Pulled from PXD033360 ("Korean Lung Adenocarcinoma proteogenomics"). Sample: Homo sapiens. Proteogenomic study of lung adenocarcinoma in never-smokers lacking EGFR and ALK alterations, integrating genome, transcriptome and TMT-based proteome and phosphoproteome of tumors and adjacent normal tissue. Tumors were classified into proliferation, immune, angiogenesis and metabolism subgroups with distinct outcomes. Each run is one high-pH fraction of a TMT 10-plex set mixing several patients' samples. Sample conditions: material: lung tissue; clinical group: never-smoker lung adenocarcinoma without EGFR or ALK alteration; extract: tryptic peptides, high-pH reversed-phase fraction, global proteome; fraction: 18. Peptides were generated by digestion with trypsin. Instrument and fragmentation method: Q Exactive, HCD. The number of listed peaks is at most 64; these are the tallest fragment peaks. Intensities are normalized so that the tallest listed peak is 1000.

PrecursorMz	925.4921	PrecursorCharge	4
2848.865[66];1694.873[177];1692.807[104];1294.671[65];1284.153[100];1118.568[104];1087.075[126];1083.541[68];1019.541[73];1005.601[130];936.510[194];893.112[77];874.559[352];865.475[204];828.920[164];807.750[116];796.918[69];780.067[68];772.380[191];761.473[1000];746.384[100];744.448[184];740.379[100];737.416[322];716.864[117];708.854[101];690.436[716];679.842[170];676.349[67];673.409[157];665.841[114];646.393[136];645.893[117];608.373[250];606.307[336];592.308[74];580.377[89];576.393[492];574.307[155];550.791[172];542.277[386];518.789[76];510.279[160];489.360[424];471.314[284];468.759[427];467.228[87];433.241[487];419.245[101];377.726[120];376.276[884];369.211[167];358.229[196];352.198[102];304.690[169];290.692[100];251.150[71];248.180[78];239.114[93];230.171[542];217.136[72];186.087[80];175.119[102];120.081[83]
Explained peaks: 120.081 is imm. F, 186.087 is int GQ, 230.171 is whole tag, 239.114 is int TH, 251.150 is int LH, 304.690 is b3++, 352.198 is int LTH, 358.229 is b1, 369.211 is b4++, 376.276 is y1, 433.241 is b5++, 467.228 is int THLD, 468.759 is b6++, 471.314 is b2, 489.360 is y2, 542.277 is b7++, 576.393 is y3, 580.377 is a3, 606.307 is b8++, 608.373 is b3, 673.409 is y4-NH3, 679.842 is b9++, 690.436 is y4, 737.416 is b4, 744.448 is y5-NH3, 761.473 is y5, 772.380 is b11++, 828.920 is b12++, 865.475 is b5, 874.559 is y6, 936.510 is b6, 1005.601 is y7, 1083.541 is b7, 1118.568 is b17++, 1294.671 is b9-CH4SO
Sequences that fit:
1. (+229.16)-QLHEQAM(+15.99)QFGQLLTHLDTTQQMIANSLK(+229.16) (prob. 99%)
Modifications: a TMT 6/10/11-plex tag on the N-terminus, oxidation on M7 and a TMT 6/10/11-plex tag on K28
Backbone bonds with an ion: 19 of 27
Protein match: Dynactin subunit 2 (DCTN2, Q13561)
Species: Homo sapiens
Residues whose order the peaks leave open: G10-Q11, L13-D17, T18-Q21